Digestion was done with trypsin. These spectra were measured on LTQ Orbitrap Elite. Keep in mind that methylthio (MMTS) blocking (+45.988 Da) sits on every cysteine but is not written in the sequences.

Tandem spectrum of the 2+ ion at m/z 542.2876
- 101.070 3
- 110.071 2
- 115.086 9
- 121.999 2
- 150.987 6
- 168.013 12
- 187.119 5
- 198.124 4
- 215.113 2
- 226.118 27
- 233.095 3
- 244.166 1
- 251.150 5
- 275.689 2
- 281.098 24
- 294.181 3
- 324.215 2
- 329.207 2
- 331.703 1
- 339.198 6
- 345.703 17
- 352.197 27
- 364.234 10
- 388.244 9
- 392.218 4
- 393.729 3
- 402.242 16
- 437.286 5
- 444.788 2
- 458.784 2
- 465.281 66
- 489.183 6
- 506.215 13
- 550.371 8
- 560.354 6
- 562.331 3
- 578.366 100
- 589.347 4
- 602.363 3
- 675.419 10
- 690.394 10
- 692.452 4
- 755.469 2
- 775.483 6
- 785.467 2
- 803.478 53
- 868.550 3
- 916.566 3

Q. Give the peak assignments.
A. 101.07: imm. Q, 110.07: imm. H, 168.01: y(1), 198.12: int. PQ-28, 226.12: int. PQ, 251.15: int. IH, 281.10: y(2), 329.21: b(6)-18(2+), 352.20: b(3), 364.23: int. IHL, 393.73: b(7)-17(2+), 402.24: b(7)(2+), 437.29: a(4), 458.78: b(8)(2+), 465.28: b(4), 489.18: y(4)-17, 506.22: y(4), 550.37: a(5), 560.35: b(5)-18, 578.37: b(5), 675.42: b(6), 775.48: a(7), 785.47: b(7)-18, 803.48: b(7), 916.57: b(8)

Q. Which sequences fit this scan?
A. TIHLIPQLC (very strong)

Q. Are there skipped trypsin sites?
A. Zero missed sites.